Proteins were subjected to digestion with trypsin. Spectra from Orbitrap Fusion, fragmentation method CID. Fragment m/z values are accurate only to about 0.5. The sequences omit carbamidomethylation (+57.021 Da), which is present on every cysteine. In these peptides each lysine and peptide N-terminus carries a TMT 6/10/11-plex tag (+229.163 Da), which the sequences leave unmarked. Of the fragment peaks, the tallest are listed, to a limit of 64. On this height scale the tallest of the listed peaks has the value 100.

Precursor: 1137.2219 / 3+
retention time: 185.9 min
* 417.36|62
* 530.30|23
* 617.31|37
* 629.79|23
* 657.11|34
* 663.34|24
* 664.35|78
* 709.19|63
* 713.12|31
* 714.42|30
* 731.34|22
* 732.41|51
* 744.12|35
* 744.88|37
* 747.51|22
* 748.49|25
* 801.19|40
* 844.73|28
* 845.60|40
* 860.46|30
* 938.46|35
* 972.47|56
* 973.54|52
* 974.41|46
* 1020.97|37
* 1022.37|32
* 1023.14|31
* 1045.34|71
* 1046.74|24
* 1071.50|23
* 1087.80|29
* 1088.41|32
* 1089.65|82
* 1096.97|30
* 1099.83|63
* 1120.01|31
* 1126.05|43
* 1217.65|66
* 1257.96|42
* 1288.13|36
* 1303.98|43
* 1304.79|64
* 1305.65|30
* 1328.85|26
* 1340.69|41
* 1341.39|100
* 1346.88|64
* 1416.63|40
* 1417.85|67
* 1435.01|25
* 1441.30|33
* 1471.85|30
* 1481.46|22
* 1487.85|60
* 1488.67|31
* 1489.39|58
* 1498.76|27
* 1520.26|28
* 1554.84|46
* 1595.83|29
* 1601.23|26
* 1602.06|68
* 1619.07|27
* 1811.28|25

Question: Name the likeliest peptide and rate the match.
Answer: EQEMLLAETAAALDEDFSEDQLNSLLER, 99%

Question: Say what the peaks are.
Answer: 417.36 (y3), 530.30 (y4), 617.31 (y5), 714.42 (y6-NH3), 731.34 (y6), 747.51 (b4), 844.73 (y7), 860.46 (b5), 972.47 (y8), 1045.34 (b17-H2O++), 1087.80 (y9), 1328.85 (b10-NH3), 1416.63 (b11), 1487.85 (b12), 1488.67 (b12 13C)

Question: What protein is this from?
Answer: Uncharacterized protein (PAPYR_5404, A0ABQ8UKC6), residues 66 to 93.